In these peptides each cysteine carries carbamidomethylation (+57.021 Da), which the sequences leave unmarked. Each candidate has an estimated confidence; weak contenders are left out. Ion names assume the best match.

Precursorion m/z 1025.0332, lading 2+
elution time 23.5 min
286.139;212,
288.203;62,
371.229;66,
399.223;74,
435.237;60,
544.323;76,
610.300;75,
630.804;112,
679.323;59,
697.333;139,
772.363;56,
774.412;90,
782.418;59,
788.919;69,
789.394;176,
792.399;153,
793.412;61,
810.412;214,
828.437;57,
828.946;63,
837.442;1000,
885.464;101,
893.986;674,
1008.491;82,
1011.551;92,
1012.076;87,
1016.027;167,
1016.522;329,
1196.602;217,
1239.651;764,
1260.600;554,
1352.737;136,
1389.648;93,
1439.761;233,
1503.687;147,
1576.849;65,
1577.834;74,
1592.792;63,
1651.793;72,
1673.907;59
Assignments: 837.44 y12++, 1239.65 y8+, 893.99 y13++, 1016.52 parent-NH3++, 1439.76 y10+, 810.41 b7+, 1016.03 parent-H2O++, 792.40 b7-H2O+, 697.33 b6+, 1352.74 y9+, 885.46 y5+, 610.30 b5+, 788.92 y11++, 1576.85 y11+, 435.24 int(IPHS), 782.42 a7+, 679.32 b6-H2O+, 828.44 y12-H2O++
Best hit: FDIPHSLPKEEVK(+226.08)QR (likely)
Measured neutral mass: 2048.052 Da

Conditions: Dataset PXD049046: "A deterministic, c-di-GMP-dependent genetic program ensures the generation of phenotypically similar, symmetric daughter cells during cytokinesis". Species sampled: Myxococcus xanthus. Recorded for this sample: material: cells; treatment: biotin 100 µM and cephalexin 35 µg/ml; time: 4 h; medium: 1% CTT liquid medium; extract: streptavidin enrichment of biotinylated proteins, on-bead tryptic digest. The peptides come from proteins digested with trypsin. The peptide ions were fragmented by HCD; the mass spectrometer was Orbitrap Exploris 480.